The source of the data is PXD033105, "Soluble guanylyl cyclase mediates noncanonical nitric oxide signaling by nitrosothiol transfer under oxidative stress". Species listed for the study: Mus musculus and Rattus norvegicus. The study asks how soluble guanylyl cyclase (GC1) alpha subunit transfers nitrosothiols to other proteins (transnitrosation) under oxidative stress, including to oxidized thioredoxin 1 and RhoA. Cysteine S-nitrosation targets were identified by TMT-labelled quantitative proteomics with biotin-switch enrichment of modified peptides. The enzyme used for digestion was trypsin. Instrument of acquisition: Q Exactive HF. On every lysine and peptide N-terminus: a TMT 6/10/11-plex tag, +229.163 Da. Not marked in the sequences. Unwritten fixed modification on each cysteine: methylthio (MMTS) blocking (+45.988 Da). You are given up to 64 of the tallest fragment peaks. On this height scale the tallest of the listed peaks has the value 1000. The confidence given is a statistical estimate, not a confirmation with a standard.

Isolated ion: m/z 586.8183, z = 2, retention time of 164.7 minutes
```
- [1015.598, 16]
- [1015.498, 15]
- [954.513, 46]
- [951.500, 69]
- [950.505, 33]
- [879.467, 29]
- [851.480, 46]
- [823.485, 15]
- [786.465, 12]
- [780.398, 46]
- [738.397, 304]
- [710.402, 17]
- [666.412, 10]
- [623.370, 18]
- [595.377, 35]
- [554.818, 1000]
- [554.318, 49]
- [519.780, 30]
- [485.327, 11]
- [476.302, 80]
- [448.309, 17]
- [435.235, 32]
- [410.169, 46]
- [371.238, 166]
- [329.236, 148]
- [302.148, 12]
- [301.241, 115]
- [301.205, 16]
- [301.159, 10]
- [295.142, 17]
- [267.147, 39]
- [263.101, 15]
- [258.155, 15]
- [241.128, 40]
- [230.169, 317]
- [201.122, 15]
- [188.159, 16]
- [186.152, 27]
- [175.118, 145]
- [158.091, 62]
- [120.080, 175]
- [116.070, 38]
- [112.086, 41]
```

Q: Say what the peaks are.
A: 175.118 = y_1 | 435.235 = y_3 | 329.236 = b_1 | 476.302 = b_2 | 623.370 = b_3 | 738.397 = b_4 | 851.480 = b_5 | 158.091 = y_1-NH3 | 258.155 = y_2-CH4SO | 371.238 = y_3-CH4SO | 780.398 = y_6-CH4SO | 301.241 = a_1 | 448.309 = a_2 | 595.377 = a_3 | 710.402 = a_4 | 823.485 = a_5 | 554.818 = prec-CH4SO++ | 410.169 = int. FFD | 112.086 = imm(R-NH3) | 120.080 = imm(F) | 230.169 = cleaved tag

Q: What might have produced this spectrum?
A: VFFDLM[Oxidation]R, 99%

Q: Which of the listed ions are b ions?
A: b1, b2, b3, b4 and b5.

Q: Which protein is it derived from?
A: Ras-related protein Ral-A (Rala, P63321, Mus musculus), residues 167 to 173 (other genes whose proteins hold it: 2).

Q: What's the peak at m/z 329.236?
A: The ion b_1 gives the peak at m/z 329.236; it corresponds to the first residue (V), charge 1+.